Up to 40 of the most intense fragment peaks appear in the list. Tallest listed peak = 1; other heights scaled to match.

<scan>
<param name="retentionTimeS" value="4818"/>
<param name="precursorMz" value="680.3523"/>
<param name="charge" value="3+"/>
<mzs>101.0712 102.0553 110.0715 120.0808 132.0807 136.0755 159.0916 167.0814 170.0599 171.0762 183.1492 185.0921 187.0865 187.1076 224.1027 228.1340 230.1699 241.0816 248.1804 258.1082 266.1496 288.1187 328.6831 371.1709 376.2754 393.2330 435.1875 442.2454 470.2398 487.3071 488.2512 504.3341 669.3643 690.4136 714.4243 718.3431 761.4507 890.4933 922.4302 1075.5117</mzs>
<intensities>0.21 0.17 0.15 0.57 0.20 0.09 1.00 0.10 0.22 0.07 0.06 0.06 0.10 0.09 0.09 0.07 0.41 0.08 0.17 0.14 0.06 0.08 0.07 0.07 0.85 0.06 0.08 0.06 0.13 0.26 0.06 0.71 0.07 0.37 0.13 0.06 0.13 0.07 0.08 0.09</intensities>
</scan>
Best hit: FGPSVFTADVQEAWQK[TMT6plex]
Confidence: 90%
Next best: nothing close
Calculated mass: 2038.0363 Da
Error: -0.6 ppm
Matched intensity: 77%
Bonds covered: 7 of 15
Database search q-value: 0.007
Taxon: Oreochromis niloticus
Measured neutral mass: 2038.035 Da
Order not fixed by the main ion series: F1-V5, F6-D9, V10-Q11
Identified fragments:
mz,ion
101.0712,imm(Q)
102.0553,imm(E)
120.0808,imm(F)
159.0916,imm(W)
167.0814,int. PS-H2O
185.0921,int. PS
187.0865,b2-H2O
187.1076,int. SV
228.1340,int. VQ
230.1699,cleaved tag
258.1082,int. QE
288.1187,int. TAD
371.1709,b4-H2O
376.2754,y1
435.1875,int. FTAD
470.2398,b5-H2O
487.3071,y2-NH3
488.2512,b5
504.3341,y2
690.4136,y3
761.4507,y4
890.4933,y5
922.4302,b9

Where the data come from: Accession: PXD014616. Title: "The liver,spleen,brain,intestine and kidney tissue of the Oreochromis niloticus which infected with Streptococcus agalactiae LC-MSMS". The sample was prepared from Oreochromis niloticus niloticus. Experimental condition: fraction: 10. Proteolytic enzyme: trypsin. For these measurements the instrument was Q Exactive and fragmentation was done by HCD.